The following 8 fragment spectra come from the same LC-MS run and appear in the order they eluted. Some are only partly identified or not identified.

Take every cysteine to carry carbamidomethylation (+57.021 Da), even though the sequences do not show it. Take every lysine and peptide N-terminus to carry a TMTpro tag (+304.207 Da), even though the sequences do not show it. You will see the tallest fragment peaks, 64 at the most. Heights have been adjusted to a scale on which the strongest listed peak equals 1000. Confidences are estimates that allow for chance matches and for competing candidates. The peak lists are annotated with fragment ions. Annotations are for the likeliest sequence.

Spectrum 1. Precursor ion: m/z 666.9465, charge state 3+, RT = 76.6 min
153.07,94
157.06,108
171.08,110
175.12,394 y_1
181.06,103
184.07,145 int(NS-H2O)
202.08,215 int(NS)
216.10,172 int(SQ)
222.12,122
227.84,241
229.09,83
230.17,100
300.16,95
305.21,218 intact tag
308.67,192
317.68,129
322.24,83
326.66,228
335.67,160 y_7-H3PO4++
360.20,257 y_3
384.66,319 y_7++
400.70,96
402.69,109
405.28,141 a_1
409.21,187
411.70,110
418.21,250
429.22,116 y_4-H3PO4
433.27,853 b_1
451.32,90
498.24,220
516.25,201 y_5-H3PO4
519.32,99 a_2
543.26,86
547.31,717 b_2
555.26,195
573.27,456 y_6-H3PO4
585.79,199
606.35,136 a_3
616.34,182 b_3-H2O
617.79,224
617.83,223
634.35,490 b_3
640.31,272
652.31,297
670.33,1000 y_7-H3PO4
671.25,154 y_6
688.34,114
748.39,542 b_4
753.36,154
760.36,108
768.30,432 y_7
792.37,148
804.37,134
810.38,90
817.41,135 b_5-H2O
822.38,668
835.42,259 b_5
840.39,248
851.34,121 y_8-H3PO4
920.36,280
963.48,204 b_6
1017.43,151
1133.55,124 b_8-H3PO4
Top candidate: QNSNSQST[Phospho]PGSS[Phospho]GQR
Assignment confidence: fair
Not ruled out: QNSNSQS[Phospho]TPGSS[Phospho]GQR [speculative]
The peaks do not settle the modification site.

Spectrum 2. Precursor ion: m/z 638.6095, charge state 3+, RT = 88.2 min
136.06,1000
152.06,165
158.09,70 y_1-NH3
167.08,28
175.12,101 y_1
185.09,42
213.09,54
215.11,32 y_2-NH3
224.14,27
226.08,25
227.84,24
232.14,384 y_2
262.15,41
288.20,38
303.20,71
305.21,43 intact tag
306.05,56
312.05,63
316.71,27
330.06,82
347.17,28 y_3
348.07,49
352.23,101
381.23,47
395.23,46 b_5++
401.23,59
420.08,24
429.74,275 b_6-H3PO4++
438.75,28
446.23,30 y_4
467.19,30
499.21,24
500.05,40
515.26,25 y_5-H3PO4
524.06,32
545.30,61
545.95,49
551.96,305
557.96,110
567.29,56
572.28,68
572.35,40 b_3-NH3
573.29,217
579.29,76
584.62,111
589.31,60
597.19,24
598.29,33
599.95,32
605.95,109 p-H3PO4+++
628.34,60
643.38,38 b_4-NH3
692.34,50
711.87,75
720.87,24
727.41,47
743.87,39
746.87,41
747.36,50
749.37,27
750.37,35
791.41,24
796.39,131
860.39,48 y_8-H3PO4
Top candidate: RAGAES[Phospho]PTM[Oxidation]S[Phospho]VDGR
Assignment confidence: good
Not ruled out: RAGAES[Phospho]PT[Phospho]M[Oxidation]SVDGR [speculative]
The peaks do not settle the modification site.

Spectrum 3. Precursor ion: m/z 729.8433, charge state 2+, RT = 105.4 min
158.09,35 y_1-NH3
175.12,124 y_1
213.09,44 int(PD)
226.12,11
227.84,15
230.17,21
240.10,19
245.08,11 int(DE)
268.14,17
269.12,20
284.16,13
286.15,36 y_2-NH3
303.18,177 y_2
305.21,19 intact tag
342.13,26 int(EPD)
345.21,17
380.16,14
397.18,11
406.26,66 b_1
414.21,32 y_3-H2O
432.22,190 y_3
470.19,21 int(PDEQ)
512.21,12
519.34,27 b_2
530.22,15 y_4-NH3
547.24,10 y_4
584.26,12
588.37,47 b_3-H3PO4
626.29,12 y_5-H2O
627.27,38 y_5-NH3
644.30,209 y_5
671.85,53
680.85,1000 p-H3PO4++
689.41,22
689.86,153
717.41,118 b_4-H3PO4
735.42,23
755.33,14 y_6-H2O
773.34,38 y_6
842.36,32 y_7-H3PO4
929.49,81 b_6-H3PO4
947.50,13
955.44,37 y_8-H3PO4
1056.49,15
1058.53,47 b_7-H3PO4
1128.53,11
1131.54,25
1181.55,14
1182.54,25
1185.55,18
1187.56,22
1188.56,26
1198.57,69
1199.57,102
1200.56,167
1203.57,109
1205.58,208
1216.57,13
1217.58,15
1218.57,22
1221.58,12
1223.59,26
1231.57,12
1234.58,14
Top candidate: TIS[Phospho]EPDEQR
Assignment confidence: firm

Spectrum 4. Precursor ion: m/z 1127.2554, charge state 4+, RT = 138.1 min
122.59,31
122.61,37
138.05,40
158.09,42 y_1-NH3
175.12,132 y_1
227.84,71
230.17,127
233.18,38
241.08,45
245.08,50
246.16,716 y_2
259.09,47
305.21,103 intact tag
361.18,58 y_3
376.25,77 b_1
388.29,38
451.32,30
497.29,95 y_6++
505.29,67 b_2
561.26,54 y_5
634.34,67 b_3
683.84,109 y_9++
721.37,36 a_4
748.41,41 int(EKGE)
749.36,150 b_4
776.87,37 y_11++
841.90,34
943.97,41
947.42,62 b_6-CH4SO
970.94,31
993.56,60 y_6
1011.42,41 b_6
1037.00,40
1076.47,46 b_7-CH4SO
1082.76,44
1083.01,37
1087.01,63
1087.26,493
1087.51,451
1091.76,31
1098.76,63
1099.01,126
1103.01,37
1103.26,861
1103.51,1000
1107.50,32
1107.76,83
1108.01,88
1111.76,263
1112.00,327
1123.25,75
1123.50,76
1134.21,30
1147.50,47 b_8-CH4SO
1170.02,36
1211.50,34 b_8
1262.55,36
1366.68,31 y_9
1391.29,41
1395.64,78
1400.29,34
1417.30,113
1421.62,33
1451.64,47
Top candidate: AEEDM[Oxidation]DEAIEKGEAEQS[Phospho]EEEADEEDKAEDAR
Assignment confidence: good

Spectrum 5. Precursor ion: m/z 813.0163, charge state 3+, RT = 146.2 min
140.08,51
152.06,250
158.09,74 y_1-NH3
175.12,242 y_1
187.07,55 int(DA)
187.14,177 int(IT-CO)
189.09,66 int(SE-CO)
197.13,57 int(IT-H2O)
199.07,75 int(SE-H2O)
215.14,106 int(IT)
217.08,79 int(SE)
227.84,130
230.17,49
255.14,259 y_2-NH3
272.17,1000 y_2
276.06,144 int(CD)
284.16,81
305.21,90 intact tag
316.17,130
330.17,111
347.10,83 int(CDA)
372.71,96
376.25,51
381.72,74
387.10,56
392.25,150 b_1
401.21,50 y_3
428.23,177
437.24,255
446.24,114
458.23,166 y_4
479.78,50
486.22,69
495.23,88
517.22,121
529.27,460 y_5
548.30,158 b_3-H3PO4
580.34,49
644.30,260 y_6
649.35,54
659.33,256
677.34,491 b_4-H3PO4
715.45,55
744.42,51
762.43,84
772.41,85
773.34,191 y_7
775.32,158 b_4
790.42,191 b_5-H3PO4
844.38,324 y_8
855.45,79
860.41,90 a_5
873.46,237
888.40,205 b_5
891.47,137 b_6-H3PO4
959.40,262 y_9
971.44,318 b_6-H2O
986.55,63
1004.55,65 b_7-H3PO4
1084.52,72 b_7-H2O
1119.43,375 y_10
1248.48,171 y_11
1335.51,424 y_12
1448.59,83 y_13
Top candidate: SSS[Phospho]EITLSECDAEDAGEPR
Assignment confidence: tentative
Not ruled out: SS[Phospho]SEITLSECDAEDAGEPR [tentative]
The peaks do not settle the modification site.

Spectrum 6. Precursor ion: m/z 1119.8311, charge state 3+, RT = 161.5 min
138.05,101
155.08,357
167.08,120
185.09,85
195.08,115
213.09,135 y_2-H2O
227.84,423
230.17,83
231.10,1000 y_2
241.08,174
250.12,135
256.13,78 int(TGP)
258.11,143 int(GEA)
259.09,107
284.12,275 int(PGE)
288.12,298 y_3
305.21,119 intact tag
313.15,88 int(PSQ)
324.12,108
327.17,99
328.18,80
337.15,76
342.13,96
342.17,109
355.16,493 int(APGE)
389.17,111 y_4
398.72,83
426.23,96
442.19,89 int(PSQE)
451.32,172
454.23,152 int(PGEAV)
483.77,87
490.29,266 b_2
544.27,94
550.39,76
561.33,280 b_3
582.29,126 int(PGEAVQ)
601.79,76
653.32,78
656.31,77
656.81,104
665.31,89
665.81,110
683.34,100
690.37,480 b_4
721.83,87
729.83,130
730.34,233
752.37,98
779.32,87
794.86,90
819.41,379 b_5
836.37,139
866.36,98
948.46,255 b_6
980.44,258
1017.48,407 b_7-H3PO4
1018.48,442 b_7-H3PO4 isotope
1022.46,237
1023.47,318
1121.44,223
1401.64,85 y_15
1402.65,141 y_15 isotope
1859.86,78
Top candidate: GQAEEES[Phospho]PSQEETVAPGEAVQGSVSTTGPD
Assignment confidence: good
Not ruled out: GQAEEESPS[Phospho]QEETVAPGEAVQGSVSTTGPD [speculative]
The peaks do not settle the modification site.

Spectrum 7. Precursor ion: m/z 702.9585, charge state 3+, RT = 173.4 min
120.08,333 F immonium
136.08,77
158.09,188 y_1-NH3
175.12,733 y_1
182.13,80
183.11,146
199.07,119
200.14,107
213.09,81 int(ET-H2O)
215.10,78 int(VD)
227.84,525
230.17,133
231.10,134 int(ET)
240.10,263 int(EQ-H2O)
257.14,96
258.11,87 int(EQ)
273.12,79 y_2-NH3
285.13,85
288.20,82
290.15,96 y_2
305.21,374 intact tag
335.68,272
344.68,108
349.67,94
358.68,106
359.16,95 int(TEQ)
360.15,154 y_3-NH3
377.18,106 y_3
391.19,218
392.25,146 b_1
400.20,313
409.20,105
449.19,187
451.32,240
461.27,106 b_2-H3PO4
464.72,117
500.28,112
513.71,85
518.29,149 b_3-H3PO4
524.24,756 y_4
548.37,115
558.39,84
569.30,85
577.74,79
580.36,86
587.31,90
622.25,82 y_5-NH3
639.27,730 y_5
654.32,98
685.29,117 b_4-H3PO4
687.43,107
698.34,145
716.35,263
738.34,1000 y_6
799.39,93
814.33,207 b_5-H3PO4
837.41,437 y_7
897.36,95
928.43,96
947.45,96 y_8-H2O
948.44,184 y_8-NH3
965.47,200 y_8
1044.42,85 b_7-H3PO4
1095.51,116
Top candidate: SS[Phospho]GS[Phospho]ETEQVVDFSDR
Assignment confidence: good

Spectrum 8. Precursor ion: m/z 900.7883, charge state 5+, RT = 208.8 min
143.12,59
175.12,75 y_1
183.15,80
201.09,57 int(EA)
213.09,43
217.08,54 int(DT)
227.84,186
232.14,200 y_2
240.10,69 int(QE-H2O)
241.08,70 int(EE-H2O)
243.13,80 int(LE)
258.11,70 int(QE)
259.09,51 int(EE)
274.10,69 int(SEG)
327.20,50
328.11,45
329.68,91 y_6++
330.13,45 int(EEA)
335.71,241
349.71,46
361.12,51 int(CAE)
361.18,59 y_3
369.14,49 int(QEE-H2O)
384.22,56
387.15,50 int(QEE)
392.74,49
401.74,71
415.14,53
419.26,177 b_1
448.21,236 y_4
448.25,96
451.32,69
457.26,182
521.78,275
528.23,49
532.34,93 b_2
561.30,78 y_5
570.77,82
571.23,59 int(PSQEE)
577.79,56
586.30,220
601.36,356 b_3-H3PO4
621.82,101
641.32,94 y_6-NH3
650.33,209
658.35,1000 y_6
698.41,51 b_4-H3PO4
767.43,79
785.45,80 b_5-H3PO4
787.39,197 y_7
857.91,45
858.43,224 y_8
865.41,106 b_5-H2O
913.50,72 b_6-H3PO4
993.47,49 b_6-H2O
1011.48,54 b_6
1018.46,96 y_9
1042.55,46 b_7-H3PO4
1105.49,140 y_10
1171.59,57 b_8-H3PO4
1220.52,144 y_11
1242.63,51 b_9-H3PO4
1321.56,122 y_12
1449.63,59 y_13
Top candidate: NLS[Phospho]PSQEEAGLEDGVS[Phospho]GEISDTELEQTDSCAEPLSEGR
Assignment confidence: tentative
Not ruled out: NLS[Phospho]PSQEEAGLEDGVSGEIS[Phospho]DTELEQTDSCAEPLSEGR [speculative]; NLS[Phospho]PSQEEAGLEDGVSGEISDT[Phospho]ELEQTDSCAEPLSEGR [speculative]
The peaks do not settle the modification site.

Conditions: The sample was obtained from Homo sapiens. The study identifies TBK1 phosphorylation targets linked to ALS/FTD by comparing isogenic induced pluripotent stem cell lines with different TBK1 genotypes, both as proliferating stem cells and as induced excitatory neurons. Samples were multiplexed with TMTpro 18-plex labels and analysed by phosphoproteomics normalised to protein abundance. Sample conditions: method: TMTpro 18-plex, Orbitrap HCD MS2. Digestion was done with trypsin. Fragmentation type: HCD.